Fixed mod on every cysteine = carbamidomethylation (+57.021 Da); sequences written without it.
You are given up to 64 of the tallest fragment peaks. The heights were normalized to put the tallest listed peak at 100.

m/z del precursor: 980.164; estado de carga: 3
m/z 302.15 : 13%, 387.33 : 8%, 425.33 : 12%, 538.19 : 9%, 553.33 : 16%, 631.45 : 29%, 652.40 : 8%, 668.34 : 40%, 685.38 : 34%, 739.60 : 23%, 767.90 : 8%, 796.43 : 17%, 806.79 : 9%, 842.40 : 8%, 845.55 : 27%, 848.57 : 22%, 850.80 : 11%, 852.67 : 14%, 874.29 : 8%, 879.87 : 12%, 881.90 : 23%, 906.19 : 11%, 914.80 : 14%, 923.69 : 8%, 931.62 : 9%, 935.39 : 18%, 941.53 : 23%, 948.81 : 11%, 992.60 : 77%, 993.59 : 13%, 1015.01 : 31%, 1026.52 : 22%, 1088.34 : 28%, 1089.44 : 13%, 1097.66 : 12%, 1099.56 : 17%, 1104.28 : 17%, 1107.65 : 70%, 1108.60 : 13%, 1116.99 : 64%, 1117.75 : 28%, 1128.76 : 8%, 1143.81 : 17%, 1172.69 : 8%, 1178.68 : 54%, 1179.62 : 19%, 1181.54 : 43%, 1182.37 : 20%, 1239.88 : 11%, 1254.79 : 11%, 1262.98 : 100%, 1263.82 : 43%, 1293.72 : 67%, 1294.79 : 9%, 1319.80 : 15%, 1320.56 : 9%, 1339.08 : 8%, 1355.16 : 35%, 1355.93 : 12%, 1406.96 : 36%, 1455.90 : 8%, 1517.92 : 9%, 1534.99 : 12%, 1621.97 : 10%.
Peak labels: {"553.33": "y4", "652.40": "y5 +V", "739.60": "y6 +S", "852.67": "y7 +L", "850.80": "y14++", "914.80": "y15++ +Q", "1015.01": "y17++ +TV", "1088.34": "y18++ +F", "1116.99": "y19++ +G", "1181.54": "y20++ +E", "1262.98": "y21++ +Y", "879.87": "y22+++ +I", "1355.16": "y23++ +A", "302.15": "b3 +VMA", "1107.65": "y19-H2O++", "874.29": "y22-NH3+++", "668.34": "b12-H2O++", "387.33": "a4", "1143.81": "y9 or b20++"}
Peptide call: VMAIYEGFTVQNEANKYQLSVSKYR (0.99)
Modified residues: none
Calculated mass: 2937.4695 Da
Share of listed intensity explained: 39%
Neutral mass: 2937.470 Da

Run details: Sampled organism(s): Ovis aries. Conditions of this sample: strain: Ile-de-France; material: granulosa cells from preovulatory follicles; fraction: gel band 2. The proteins underwent trypsin digestion. MS used: LTQ Orbitrap Velos. MS2 resolution: low (0.5 m/z tolerance).